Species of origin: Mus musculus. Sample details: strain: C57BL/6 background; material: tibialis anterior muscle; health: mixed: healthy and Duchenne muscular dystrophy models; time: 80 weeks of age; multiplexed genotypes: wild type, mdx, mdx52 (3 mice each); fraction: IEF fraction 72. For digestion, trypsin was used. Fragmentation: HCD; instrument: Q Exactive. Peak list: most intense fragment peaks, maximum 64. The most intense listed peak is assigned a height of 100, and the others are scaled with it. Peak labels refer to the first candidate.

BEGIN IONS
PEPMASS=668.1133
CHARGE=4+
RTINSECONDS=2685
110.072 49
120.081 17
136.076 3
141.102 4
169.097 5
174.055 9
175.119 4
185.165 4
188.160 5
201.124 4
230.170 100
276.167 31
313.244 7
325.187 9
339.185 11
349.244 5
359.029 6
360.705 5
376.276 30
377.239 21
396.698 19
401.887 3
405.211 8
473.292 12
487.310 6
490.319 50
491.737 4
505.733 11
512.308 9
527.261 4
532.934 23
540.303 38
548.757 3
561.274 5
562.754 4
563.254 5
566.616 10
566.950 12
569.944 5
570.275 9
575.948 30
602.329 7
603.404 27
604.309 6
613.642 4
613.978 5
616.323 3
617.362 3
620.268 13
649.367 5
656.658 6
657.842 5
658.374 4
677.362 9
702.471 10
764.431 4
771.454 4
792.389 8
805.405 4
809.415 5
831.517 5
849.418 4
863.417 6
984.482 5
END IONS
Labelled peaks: y1 376.276; y2 490.319; y3 603.404; y4 702.471; y5 831.517; b1 377.239; b2 540.303; b3 677.362; b3²⁺ 339.185; b4 792.389; b4²⁺ 396.698; b5²⁺ 505.733; b6²⁺ 562.754; b7²⁺ 620.268; b8³⁺ 532.934; b9²⁺ 863.417; b9³⁺ 575.948; b10³⁺ 613.642; b11²⁺ 984.482; b11³⁺ 656.658; y2-NH3 473.292; a1 349.244; a2 512.308; a3 649.367; internal-K[+229.1629]E 487.310; internal-W[+31.9898]NDK[+229.1629] 805.405; imm(H) 110.072; imm(F) 120.081; imm(Y) 136.076; intact tag 230.170; b6²⁺ iso1 563.254; b10³⁺ iso1 613.978
Peptide: [+229.1629]-FYHDW[+31.9898]NDK[+229.1629]EIEVLNK[+229.1629]
Reliability: high
PTMs: a TMT 6/10/11-plex tag on the N-terminus, dioxidation on W5, a TMT 6/10/11-plex tag on K8 and a TMT 6/10/11-plex tag on K15 | Formula: C114[13C]12H188N25[15N]3O35 | Calculated mass: 2668.4106 Da | Bond coverage: 14 of 14 | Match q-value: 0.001 | Source protein: Obg-like ATPase 1 (Ola1, Q9CZ30) | Location: 202-216 | Stretches of unproven order: none